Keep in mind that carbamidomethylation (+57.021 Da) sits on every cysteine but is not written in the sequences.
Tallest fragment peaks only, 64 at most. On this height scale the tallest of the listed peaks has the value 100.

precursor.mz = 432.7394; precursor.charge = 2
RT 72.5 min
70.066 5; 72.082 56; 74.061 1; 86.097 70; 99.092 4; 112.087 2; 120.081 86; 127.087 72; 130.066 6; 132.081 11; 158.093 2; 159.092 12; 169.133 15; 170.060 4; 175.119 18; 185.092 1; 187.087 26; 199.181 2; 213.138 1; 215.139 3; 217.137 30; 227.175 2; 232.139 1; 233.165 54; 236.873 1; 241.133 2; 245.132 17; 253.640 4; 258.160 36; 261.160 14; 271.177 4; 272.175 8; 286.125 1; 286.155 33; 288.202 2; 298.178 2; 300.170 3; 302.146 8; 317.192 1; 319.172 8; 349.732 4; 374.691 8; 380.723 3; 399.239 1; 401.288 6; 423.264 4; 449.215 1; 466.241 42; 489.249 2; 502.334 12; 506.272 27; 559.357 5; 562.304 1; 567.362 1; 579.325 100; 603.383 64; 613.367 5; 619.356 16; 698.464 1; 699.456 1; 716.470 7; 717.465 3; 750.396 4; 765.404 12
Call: VWLFSGR
Conf.: almost certain
Elemental formula: C42H61N11O9 | Calculated mass: 863.4654 Da | Precursor mass error: -1.3 ppm | Explained intensity: 60% | Backbone bonds with an ion: 6 of 6 | Order taken from the database: none
Peak identities:
175.119 → y1
232.139 → y2
319.172 → y3
466.241 → y4
579.325 → y5
765.404 → y6
286.155 → b2
399.239 → b3
158.093 → y1-NH3
302.146 → y3-NH3
449.215 → y4-NH3
562.304 → y5-NH3
374.691 → y6-NH3++
258.160 → a2
233.165 → LF-CO internal
261.160 → LF internal
272.175 → WL-CO internal
300.170 → WL internal
72.082 → immonium V
86.097 → immonium L/I
112.087 → immonium R-NH3
120.081 → immonium F
159.092 → immonium W

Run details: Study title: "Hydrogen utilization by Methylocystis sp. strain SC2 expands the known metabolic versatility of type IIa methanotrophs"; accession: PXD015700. The sample was prepared from Methylocystis hydrogenophila. Experimental condition: strain: SC2; material: cells. Digest: trypsin. Source instrument: Q Exactive.